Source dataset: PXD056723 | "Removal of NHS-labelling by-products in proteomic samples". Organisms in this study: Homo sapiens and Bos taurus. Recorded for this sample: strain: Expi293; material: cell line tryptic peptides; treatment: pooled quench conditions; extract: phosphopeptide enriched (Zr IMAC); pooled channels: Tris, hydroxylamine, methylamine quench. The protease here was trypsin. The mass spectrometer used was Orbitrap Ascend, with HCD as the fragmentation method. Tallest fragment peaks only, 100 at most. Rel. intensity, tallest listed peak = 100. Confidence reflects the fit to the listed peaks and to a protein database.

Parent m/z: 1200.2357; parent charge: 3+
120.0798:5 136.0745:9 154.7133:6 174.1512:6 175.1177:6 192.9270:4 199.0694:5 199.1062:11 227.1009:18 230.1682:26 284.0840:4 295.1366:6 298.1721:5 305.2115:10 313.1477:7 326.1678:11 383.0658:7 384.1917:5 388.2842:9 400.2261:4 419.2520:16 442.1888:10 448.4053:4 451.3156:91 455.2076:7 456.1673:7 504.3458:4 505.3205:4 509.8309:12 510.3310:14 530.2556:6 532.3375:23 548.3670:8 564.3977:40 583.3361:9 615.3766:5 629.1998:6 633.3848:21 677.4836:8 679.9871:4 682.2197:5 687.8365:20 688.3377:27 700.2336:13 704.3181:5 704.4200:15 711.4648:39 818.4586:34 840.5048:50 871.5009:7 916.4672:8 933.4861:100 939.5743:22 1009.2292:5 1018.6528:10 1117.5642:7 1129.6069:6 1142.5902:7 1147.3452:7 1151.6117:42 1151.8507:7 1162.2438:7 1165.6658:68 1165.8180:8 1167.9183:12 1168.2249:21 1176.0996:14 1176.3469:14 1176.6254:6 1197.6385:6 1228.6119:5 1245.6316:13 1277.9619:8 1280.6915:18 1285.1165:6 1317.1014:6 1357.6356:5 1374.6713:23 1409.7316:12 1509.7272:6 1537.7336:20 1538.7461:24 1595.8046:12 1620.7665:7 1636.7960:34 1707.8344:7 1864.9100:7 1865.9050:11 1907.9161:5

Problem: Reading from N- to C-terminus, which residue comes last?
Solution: Lysine, symbol K.

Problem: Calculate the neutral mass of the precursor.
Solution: Subtract 1.00728 from the m/z and multiply the result by 3: 3597.685 Da.

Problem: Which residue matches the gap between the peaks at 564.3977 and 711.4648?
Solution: Observed 147.0671, residue mass 147.0684, matched to phenylalanine (F).

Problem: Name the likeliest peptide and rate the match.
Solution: (tmtpro)-NLTANDPSQEYVAS(ph)EGEEDPEVEFLK(tmtpro)
Conf.: almost certain, 99%

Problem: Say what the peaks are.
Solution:
immonium F 120.0798
immonium Y 136.0745
int PE-CO 199.1062
int PE 227.1009
int PSQ-H2O 295.1366
intact tag 305.2115
int PSQ 313.1477
int PEV 326.1678
b1+ 419.2520
int PSQE 442.1888
y1+ 451.3156
int PEVE 455.2076
a2+ 504.3458
b2+ 532.3375
y2+ 564.3977
y7++ 583.3361
b3-H2O+ 615.3766
b3+ 633.3848
int PSQEYV 704.3181
b4+ 704.4200
y3+ 711.4648
b5+ 818.4586
y4+ 840.5048
b6-NH3+ 916.4672
b6+ 933.4861
y5+ 939.5743
b8+ 1117.5642
y7+ 1165.6658
b9+ 1245.6316
y8+ 1280.6915
b10-NH3+ 1357.6356
b10+ 1374.6713
y9+ 1409.7316
a11+ 1509.7272
b11+ 1537.7336
b11+ 13C 1538.7461
y11+ 1595.8046
b12+ 1636.7960
b13+ 1707.8344
y14-H3PO4+ 1864.9100
y14-H3PO4+ 13C 1865.9050

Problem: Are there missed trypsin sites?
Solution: None.

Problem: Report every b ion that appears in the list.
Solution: b1, b2, b3, b4, b5, b6, b8, b9, b10, b11, b12 and b13.